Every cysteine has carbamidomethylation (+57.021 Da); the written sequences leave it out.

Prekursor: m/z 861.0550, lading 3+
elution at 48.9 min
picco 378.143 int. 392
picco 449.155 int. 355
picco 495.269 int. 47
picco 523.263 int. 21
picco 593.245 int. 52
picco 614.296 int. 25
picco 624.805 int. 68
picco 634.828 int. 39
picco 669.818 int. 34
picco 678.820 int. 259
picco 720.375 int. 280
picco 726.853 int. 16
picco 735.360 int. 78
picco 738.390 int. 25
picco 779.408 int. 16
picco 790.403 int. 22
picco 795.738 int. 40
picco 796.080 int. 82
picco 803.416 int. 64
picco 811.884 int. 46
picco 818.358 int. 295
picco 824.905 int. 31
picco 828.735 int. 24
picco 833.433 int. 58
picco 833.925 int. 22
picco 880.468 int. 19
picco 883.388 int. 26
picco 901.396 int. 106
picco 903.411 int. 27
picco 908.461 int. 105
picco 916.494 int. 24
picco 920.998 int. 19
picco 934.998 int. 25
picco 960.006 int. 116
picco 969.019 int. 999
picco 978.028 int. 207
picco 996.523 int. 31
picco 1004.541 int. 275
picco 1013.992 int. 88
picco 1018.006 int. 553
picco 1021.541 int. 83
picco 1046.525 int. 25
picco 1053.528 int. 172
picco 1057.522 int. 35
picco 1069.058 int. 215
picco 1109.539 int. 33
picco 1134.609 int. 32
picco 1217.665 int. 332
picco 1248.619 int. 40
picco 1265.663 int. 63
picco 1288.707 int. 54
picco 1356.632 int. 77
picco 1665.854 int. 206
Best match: (-17.03)-QHEAPSNRPLNELLT(+79.97)PQGPS(+79.97)PR, probability 90%
Modified residues: cyclisation to pyroglutamate on the N-terminus, phosphorylation on T15 and phosphorylation on S20
Elemental formula: C104H167N33O40P2
Explained intensity: 42%
Bonds covered: 7 of 21
Protein match: Serine/threonine-protein kinase A-Raf (ARAF, P10398)
Protein positions: 167-188
Species: Homo sapiens
Order not fixed by the main ion series: Q1-E3, A4-R8, P9-N11, L14-T15, P16-Q17, G18-R22
Peak annotations:
y5	593.245
y7	818.358
b3	378.143
b8	903.411
b11++	614.296
b12	1356.632
b12++	678.820
b13++	735.360
y5-H3PO4	495.269
y7-H3PO4	720.375
y8-H3PO4	901.396
y18-H3PO4++	1018.006
y19-H3PO4++	1053.528
b12-H2O++	669.818
b13-NH3++	726.853
b15-H3PO4	1665.854
b15-H3PO4++	833.433

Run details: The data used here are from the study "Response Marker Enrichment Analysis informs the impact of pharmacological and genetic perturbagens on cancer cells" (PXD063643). Biological source: Homo sapiens. Sample details: strain: MV4-11; material: acute myeloid leukaemia cell line cells; health: acute myeloid leukaemia; treatment: cytarabine; dose: 2 µM; time: 6 h; extract: phosphopeptide enrichment (TiO2). Cleavage enzyme: trypsin. The experiment used Q Exactive as its mass spectrometer.